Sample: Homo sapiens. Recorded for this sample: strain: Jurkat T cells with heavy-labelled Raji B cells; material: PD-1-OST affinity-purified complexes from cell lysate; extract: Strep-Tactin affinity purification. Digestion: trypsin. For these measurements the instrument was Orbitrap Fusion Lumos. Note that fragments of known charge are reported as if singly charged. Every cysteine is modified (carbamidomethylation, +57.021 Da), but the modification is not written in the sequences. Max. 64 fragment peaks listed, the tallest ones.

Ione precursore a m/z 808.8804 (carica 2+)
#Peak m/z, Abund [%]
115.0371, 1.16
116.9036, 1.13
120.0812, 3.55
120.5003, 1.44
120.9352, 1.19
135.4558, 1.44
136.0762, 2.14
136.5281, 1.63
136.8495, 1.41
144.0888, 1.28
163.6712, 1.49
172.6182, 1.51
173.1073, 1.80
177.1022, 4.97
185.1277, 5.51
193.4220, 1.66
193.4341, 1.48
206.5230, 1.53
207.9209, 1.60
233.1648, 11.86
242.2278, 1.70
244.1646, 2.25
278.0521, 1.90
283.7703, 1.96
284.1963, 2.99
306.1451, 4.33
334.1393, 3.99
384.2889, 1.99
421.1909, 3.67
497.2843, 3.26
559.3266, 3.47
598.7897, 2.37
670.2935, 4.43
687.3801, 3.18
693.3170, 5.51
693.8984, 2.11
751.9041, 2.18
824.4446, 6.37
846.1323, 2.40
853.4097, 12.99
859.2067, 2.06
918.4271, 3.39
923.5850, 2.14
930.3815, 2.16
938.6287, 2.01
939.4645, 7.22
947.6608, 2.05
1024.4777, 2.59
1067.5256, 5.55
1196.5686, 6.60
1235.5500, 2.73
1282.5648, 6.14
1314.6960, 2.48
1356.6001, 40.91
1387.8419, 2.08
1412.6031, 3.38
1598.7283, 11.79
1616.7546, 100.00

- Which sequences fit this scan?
  FICEQDHQNFLR(+10)
How sure: 99%
Close rivals: n/a

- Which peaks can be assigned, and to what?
  120.0812 [imm. F] | 185.1277 [y(1)] | 233.1648 [a(2)] | 421.1909 [b(3)] | 559.3266 [y(4)] | 598.7897 [y(9)++] | 670.2935 [y(10)-NH3++] | 687.3801 [y(5)] | 824.4446 [y(6)] | 930.3815 [b(7)] | 939.4645 [y(7)] | 1067.5256 [y(8)] | 1196.5686 [y(9)] | 1356.6001 [y(10)] | 1616.7546 [precursor]

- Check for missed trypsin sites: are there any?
  The peptide contains none.

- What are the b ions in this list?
  b3 and b7.

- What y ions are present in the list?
  y1, y4, y5, y6, y7, y8, y9 and y10.

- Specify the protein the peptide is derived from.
  Heat shock protein 105 kDa (HSPH1, Q92598), residues 656 to 667.